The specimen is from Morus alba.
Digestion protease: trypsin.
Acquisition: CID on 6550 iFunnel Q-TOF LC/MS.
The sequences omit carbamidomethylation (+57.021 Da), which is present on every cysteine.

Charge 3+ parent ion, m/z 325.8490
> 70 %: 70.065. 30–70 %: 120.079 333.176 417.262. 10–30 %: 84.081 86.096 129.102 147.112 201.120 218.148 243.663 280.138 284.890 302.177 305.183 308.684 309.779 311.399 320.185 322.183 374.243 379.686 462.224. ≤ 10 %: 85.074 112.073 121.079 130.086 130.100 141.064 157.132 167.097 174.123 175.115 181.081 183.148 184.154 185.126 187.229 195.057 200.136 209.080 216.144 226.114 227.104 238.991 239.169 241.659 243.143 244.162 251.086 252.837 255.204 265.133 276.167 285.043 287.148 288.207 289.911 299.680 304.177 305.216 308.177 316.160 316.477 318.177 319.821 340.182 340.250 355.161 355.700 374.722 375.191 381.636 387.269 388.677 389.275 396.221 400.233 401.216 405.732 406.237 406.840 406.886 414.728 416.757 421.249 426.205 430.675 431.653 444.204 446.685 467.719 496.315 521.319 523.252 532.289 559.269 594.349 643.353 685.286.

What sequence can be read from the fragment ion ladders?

The neutral mass is 974.525 Da for the 3+ precursor at m/z 325.8490.

y ladder (C-terminus first), start = water + proton (19.018):
y1 147.112: +128.094 = K
y2 218.148: +71.036 = A
y3 333.176: +115.028 = a mass that would fit D
y4 462.224: +129.048 = E
y5 559.269: +97.045 = P
How far from the last y ion to MH+? 416.26 = a gap that this step does not resolve

Beginning at a proton (1.007), read the b ions from the N-terminus:
b2 304.177: +303.170 = possibly F + R
b3 417.262: +113.085 = L/I
b5 643.353: +226.091 = possibly E + P
What is left from the last b ion to MH+ less water: 314.17 = possibly K + W

Combined: [303.170 Da]LPE[115.028 Da]AK. These steps give only the mass of each gap. L is written for L/I.

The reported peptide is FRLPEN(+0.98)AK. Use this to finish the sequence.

FR weighs 303.170, for the gap of 303.170.
N(+0.98) weighs 115.027, for the gap of 115.028.
Total: 974.519 Da calculated, 974.525 Da from the precursor.

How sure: 0.99
Peak annotations:
70.065 immonium P
84.081 immonium K-NH3
86.096 immonium L/I
120.079 immonium F
129.102 y1-H2O
130.086 y1-NH3
147.112 y1
200.136 y2-H2O
201.120 y2-NH3
218.148 y2
280.138 y5++
287.148 b2-NH3
304.177 b2
322.183 b5++
333.176 y3
340.182 LPE internal
400.233 b3-NH3
405.732 y7-H2O++
414.728 y7++
417.262 b3
444.204 y4-H2O
462.224 y4
559.269 y5
643.353 b5